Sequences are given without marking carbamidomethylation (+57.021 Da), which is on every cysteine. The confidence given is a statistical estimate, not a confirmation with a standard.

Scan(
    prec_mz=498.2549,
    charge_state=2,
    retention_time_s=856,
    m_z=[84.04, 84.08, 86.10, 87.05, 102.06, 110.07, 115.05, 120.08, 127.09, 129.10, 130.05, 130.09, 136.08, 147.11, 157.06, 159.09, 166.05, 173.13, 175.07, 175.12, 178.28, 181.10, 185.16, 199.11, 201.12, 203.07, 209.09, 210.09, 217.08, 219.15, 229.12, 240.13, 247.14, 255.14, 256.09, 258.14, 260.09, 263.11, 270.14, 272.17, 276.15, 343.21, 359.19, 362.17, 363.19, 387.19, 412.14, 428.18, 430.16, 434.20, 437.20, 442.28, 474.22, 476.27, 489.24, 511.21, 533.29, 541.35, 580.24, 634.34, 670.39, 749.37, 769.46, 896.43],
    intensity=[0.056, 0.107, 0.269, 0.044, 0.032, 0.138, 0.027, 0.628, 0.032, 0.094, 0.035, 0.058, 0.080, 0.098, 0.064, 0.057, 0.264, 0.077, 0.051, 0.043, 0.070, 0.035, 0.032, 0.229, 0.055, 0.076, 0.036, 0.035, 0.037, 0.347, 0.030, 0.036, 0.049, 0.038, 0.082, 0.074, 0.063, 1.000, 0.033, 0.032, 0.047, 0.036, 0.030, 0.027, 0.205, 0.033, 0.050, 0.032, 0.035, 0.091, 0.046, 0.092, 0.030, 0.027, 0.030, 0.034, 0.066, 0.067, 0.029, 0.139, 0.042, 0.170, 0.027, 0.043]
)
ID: VFDTGLSEK
Assignment confidence: 99%
Other candidates: none found
Modified residues: none
Molecular formula: C44H70N10O16
From protein: Membrane-bound transcription factor site-1 protease (MBTPS1, Q14703)
Protein's organism: Homo sapiens
Observed mass: 994.495 Da
Peak assignments:
120.08 imm(F)
219.15 a2
86.10 imm(L/I)
363.19 y3
749.37 y7
634.34 y6
84.08 imm(K-NH3)
147.11 y1
129.10 y1-H2O
258.14 y2-H2O
533.29 y5
130.09 y1-NH3
84.04 imm(E-H2O)
247.14 b2
276.15 y2
896.43 y8
387.19 int(DTGL)
102.06 imm(E)
359.19 int(TGLS)
476.27 y4
362.17 b3

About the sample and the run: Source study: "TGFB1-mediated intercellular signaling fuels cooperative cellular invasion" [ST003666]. The sample was prepared from Homo sapiens. Experimental condition: material: conditioned medium; strain: follower subpopulation. The digesting enzyme was trypsin. The instrument was Thermo Orbitrap Fusion Lumos Tribrid, and the fragmentation method was HCD.